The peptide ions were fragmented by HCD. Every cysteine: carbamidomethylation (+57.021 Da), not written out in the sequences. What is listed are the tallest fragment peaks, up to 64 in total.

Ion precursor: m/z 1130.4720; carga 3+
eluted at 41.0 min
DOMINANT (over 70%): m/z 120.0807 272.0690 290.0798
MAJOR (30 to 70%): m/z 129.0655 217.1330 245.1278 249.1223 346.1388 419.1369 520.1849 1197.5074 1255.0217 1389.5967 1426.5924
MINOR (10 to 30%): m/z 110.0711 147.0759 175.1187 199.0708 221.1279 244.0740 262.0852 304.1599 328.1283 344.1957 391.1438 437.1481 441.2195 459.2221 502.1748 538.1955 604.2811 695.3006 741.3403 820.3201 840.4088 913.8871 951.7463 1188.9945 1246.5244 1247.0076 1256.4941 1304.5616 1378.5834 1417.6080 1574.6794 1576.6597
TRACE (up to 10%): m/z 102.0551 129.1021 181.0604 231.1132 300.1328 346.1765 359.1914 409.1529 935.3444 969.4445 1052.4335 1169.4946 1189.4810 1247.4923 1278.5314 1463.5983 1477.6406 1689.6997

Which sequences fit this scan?
ECFTPFVN[+0.9840]GSFFEHDGQPYCEVHYHER
P(correct): 99%

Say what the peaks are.
- y1, 175.1187
- y2, 304.1599
- y3, 441.2195
- y4, 604.2811
- y5, 741.3403
- y6, 840.4088
- y7, 969.4445
- y10, 1389.5967
- y10++, 695.3006
- y12, 1574.6794
- y13, 1689.6997
- y14++, 913.8871
- y19++, 1197.5074
- y20++, 1255.0217
- y21++, 1304.5616
- y23++, 1426.5924
- b2, 290.0798
- b3, 437.1481
- b4, 538.1955
- y19-NH3++, 1188.9945
- y23-H2O++, 1417.6080
- b2-H2O, 272.0690
- b3-H2O, 419.1369
- b4-H2O, 520.1849
- a1, 102.0551
- a2, 262.0852
- a3, 409.1529
- int PF-CO, 217.1330
- int FT-CO, 221.1279
- int FT-H2O, 231.1132
- int PF, 245.1278
- int FT, 249.1223
- int PFV, 344.1957
- int FTP, 346.1765
- int PFVN[+0.9840], 459.2221
- imm H, 110.0711
- imm F, 120.0807

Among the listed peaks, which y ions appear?
y1, y2, y3, y4, y5, y6, y7, y10, y12, y13, y14, y19, y20, y21 and y23.

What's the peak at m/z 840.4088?
m/z 840.4088 corresponds to y6, i.e. the last 6 residues (VHYHER), charge 1+.

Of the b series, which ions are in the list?
b2, b3 and b4.